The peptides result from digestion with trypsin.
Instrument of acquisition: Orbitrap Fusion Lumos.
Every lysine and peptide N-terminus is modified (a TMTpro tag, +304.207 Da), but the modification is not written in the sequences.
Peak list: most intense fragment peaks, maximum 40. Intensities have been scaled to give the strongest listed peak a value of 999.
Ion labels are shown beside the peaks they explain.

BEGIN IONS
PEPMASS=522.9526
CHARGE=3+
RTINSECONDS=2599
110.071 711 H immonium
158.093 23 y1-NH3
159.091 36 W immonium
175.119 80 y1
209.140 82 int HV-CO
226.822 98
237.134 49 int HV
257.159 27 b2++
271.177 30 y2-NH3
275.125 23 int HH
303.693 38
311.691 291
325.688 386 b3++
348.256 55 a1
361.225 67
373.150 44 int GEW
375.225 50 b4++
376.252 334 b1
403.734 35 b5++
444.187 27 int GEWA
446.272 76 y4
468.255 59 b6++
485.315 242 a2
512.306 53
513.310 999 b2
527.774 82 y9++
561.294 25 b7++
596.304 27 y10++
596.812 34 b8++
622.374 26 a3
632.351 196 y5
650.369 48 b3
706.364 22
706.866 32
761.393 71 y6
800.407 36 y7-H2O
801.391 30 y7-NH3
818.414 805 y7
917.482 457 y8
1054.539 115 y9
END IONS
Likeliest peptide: AHHVGEWASLR (confidence 0.99)
Formula: C64[13C]7H108N20[15N]2O18
Theoretical neutral mass: 1565.8387 Da
Intensity explained: 90%
Neutral mass: 1565.836 Da